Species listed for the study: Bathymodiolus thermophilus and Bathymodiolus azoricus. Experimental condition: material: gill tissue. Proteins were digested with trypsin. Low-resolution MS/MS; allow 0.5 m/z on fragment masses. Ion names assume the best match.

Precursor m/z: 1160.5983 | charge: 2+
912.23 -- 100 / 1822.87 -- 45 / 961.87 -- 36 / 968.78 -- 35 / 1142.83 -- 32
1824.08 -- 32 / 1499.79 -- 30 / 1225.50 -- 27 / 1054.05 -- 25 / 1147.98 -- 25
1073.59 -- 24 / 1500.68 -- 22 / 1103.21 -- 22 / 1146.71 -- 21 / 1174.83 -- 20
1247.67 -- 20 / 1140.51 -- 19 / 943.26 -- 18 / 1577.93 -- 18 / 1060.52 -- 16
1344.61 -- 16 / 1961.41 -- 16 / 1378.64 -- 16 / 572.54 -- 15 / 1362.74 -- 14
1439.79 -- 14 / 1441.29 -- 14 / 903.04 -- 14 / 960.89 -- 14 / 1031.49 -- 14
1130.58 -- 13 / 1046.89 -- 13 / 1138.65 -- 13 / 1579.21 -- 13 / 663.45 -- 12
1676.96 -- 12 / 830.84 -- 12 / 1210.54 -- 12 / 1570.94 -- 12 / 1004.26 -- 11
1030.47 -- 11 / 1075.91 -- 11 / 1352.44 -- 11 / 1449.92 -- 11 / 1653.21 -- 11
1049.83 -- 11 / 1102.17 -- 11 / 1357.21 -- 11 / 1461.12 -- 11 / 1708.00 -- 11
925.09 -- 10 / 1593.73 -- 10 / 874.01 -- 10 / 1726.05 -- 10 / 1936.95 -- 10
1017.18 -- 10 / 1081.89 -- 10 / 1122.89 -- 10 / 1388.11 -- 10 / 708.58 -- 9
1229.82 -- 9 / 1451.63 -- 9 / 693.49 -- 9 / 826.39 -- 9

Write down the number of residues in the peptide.
Residue count: 22.

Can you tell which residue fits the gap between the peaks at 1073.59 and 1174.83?
A residue mass of 101.05, that of threonine (T), matches the observed gap of 101.24.

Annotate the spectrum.
y10: 1049.83
y11 +P: 1146.71
y12 +T: 1247.67
y13 +D: 1362.74
y14 +H: 1499.79
y16 +IL: 1726.05
y17 +P: 1822.87
y17++: 912.23
y18++ +L: 968.78
y19++ +A: 1004.26
y21++ +VV: 1103.21
b7: 708.58
b10 +LHD: 1073.59
b11 +T: 1174.83
y10-H2O: 1031.49
y13-H2O: 1344.61
y16-H2O: 1708.00
b14-H2O: 1439.79
b15-H2O: 1570.94
y14 isotope: 1500.68

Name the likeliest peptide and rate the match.
DVVALPILHDTPGEMAQATDVK - confident

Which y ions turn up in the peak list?
y10, y11, y12, y13, y14, y16, y17, y18, y19 and y21.

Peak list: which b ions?
b7, b10 and b11.

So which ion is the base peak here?
The ion at m/z 912.23 is y17++, corresponding to the last 17 residues (PILHDTPGEMAQATDVK), charge 2+.